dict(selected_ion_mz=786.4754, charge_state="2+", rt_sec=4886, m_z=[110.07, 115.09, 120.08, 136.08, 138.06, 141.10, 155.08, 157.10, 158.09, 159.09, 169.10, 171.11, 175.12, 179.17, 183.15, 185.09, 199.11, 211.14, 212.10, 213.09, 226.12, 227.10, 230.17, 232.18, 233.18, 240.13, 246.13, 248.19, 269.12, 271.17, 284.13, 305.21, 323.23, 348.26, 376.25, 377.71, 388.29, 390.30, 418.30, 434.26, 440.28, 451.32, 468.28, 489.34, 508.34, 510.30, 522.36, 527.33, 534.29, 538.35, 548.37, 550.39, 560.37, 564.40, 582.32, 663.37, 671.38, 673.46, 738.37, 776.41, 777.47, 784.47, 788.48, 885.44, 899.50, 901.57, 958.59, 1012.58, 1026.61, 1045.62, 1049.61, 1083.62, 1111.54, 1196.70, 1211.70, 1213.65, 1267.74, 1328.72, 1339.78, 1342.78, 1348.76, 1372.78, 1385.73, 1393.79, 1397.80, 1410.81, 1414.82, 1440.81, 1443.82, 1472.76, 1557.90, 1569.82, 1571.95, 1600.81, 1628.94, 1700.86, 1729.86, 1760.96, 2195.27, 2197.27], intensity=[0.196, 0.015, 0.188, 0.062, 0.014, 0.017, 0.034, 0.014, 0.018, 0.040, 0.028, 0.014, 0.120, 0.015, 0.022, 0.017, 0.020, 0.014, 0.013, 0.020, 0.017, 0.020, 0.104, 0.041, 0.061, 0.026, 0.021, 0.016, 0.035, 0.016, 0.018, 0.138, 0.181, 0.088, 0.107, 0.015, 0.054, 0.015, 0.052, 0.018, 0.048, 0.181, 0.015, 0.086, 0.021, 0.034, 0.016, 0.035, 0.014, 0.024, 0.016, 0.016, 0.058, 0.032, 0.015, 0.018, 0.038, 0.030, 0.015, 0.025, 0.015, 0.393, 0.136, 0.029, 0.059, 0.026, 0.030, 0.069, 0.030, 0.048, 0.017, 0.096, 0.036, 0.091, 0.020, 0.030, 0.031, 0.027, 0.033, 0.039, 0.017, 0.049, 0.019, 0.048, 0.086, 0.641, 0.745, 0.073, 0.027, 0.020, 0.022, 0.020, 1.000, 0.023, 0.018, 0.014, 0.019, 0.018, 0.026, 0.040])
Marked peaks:
158.09  y1-NH3
175.12  y1
240.13  int PAA
271.17  y2-NH3
305.21  cleaved tag
348.26  a1
376.25  b1
489.34  b2
510.30  y5-NH3
527.33  y5
560.37  b3
671.38  y7
673.46  b4
777.47  precursor-H2O++
784.47  y8
788.48  b5
899.50  y9
901.57  b6
958.59  b7
1012.58  y10
1045.62  b8
1083.62  y11
1196.70  y12
1571.95  precursor
Possible peptides:
1. (+304.21)-ALALDLGSPAALR (prob. 99%)
Molecular formula: C64[13C]7H123N17[15N]2O20 | Calculated mass: 1570.9367 Da | Precursor mass error: -0.3 ppm | Bonds covered: 9 of 12 | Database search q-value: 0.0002 | Order not shown by the fragments: P9-L12

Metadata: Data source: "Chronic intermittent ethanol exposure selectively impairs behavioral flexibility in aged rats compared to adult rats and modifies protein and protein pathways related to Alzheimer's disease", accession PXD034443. Organism: Rattus norvegicus. Recorded for this sample: material: hippocampus; time: aged (70 weeks old at start); tmt mix: ethanol gavage and water gavage rats; fraction: 11. Digested with trypsin. Instrument = Q Exactive HF.